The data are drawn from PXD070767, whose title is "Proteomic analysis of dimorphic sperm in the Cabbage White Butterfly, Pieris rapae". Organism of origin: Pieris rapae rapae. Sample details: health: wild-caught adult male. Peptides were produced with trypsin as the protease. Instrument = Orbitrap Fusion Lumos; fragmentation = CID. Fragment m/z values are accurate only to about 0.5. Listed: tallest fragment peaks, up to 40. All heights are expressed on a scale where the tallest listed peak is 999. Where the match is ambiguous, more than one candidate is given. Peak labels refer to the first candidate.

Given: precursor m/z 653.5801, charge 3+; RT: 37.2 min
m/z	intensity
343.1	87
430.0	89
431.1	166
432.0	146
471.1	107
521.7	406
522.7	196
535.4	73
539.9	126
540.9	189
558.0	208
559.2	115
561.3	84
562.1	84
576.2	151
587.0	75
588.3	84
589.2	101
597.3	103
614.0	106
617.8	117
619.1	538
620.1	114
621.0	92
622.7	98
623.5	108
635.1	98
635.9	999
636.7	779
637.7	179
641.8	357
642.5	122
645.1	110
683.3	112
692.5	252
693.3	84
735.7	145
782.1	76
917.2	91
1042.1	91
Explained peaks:
535.4,y4
521.7,y8^2
692.5,y11^2
735.7,y12^2
576.2,b5
917.2,b8
343.1,b3-H2O
471.1,b4-H2O
Likeliest peptide: EC[Carbamidomethyl]AQSPDEPSC[Carbamidomethyl]YNC[Carbamidomethyl]NK, 90%
Formula: C76H115N23O32S3; Monoisotopic mass: 1957.7241 Da; Share of listed intensity explained: 18%; Bonds covered: 4 of 15; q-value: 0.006; Measured neutral mass: 1957.718 Da